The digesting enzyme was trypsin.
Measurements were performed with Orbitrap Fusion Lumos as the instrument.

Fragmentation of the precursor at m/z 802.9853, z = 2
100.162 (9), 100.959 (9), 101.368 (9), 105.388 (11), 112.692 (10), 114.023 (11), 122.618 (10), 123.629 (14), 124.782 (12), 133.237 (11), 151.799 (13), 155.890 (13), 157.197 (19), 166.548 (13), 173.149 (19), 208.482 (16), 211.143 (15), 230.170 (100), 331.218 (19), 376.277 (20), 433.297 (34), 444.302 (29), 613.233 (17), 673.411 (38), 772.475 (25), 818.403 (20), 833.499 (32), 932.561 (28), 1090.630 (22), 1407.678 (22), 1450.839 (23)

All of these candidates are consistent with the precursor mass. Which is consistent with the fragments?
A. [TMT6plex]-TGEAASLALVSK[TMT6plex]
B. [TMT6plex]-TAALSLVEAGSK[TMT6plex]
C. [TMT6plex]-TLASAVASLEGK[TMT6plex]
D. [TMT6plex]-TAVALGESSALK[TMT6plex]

Best fit: C
Matching b and y ions: 2 for A, 4 for B, 9 for C and 2 for D.

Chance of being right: 0.99
Interpreted peaks:
* 376.28 = y1+
* 433.30 = y2+
* 833.50 = y6+
* 932.56 = y7+
* 1090.63 = y9+
* 331.22 = b1+
* 444.30 = b2+
* 673.41 = b5+
* 772.48 = b6+
* 230.17 = cleaved tag